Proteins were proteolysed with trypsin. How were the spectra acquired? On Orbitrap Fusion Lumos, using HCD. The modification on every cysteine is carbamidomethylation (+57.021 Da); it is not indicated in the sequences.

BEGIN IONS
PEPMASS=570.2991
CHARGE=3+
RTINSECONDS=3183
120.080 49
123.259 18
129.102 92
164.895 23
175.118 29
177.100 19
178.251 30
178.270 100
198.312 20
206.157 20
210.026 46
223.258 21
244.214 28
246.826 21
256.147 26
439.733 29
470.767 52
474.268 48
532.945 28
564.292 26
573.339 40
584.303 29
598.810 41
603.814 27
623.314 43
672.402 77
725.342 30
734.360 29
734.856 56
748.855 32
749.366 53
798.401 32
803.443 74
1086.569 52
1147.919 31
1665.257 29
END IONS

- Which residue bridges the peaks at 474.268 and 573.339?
  It works out to 99.071, which fits valine (V) (residue mass 99.068).

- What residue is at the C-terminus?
  R, that is, arginine.

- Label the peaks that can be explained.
  175.118 y1+ +R, 474.268 y4+ +EGI, 573.339 y5+ +V, 672.402 y6+ +V, 803.443 y7+ +M, 1086.569 y9+ +PW, 734.360 y12++ +EDH, 798.401 y13++ +K, 623.314 b5+, 603.814 y10-NH3++, 725.342 y12-H2O++, 564.292 parent-H2O+++

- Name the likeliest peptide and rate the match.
  LKEDHPWMVVEGIR
Match confidence: 99%

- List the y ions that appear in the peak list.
  y1, y4, y5, y6, y7, y9, y12 and y13.

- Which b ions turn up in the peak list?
  b5.

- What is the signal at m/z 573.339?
  m/z 573.339 = y5+; the last 5 residues (VEGIR), charge 1+.